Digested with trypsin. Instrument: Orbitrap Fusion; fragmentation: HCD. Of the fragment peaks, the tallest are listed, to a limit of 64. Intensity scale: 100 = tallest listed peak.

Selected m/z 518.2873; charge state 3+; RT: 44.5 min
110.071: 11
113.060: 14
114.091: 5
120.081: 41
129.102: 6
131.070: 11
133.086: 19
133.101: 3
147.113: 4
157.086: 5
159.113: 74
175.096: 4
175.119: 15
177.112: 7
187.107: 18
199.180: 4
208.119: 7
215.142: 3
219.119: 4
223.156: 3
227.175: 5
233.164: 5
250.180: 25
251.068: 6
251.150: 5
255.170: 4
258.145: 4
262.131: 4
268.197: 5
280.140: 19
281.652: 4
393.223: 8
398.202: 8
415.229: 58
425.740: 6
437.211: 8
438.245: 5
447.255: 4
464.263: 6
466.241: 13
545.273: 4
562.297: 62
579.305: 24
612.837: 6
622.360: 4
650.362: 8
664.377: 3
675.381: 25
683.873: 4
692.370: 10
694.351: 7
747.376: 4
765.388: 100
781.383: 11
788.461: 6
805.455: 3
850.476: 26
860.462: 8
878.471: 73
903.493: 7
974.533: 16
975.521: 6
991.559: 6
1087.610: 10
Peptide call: SVAAHLADIIFPE(me)R
Match probability: 0.90
Modified residues: methylation on E13
Chemical formula: C71H113N19O20
Precursor error: -0.6 ppm
Cleavages seen: 11 of 13
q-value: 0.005
Ion assignments: y1 (175.119), y3 (415.229), y3^2 (208.119), y4 (562.297), y4^2 (281.652), y5 (675.381), y6 (788.461), y7 (903.493), y8 (974.533), y9 (1087.610), y10^2 (612.837), y12^2 (683.873), b2 (187.107), b3 (258.145), b5 (466.241), b7 (650.362), b8 (765.388), b9 (878.471), b10 (991.559), y3-17 (398.202), y4-17 (545.273), b8-18 (747.376), b9-18 (860.462), a2 (159.113), a5 (438.245), a9 (850.476), int(II-28) (199.180), int(HL-28) (223.156), int(II) (227.175), int(HL) (251.150), int(AAH) (280.140), int(AAHL) (393.223), int(HLAD) (437.211), H immonium (110.071), F immonium (120.081)